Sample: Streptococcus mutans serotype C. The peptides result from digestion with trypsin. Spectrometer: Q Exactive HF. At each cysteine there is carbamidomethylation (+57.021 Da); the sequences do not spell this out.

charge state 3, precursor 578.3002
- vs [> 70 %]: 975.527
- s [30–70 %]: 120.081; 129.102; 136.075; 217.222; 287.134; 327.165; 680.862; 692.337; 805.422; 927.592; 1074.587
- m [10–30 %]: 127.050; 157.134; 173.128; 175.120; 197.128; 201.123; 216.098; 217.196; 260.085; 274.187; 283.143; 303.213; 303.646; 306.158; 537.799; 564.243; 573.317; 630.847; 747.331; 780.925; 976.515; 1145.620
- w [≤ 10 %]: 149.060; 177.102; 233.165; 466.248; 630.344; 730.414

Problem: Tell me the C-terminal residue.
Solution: R = arginine.

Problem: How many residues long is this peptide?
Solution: Peptide length = 16 residues.

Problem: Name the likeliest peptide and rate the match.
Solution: GDSLTNAVGLLKEEMR
Probability correct: 99%

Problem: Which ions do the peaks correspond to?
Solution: 173.128 (int. SL-CO), 175.120 (y1+), 201.123 (int. SL), 216.098 (int. TN), 260.085 (b3+), 287.134 (int. TNA), 306.158 (y2+), 537.799 (y9++), 564.243 (y4+), 573.317 (y10++), 630.344 (y11++), 630.847 (y11++ 13C), 680.862 (y12++), 692.337 (y5+), 780.925 (y14++), 805.422 (y6+), 975.527 (y8+), 1074.587 (y9+), 1145.620 (y10+)

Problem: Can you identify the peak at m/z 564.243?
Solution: Peak m/z 564.243 -> y4+: the last 4 residues (EEMR), charge 1+.

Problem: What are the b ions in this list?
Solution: b3.

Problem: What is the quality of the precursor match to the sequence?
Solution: The error is -2.2 ppm relative to the theoretical m/z of 578.3015.